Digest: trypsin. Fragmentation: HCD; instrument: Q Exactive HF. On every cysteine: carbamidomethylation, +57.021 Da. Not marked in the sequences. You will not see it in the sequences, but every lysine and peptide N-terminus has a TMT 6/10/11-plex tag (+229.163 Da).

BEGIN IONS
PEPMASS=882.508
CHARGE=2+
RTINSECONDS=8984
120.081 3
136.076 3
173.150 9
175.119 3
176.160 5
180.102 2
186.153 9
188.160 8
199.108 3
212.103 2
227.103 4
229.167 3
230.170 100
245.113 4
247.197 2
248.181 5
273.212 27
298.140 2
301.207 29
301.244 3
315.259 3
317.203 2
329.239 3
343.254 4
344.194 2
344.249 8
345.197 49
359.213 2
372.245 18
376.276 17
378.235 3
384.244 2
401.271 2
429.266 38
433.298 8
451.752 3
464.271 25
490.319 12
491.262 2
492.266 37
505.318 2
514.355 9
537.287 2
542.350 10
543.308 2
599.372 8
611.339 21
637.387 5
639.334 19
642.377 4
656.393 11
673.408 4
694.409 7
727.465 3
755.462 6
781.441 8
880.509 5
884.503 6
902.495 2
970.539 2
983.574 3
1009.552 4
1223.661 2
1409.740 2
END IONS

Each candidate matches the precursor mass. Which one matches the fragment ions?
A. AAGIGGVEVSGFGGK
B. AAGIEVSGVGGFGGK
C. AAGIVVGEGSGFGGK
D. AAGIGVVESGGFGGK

Best fit: A
b and y ions matched in the spectrum: 17 for A, 9 for B, 11 for C and 10 for D.

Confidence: 99%
Labelled peaks:
230.170	tag ion
429.266	b3
301.207	b1
273.212	a1
372.245	b2
376.276	y1
490.319	y3
656.393	b6
542.350	b4
514.355	a4
433.298	y2
599.372	b5
344.249	a2
781.441	y6
694.409	y5
755.462	b7
884.503	b8
880.509	y7
637.387	y4
1009.552	y8
983.574	b9
727.465	a7
120.081	imm(F)
401.271	a3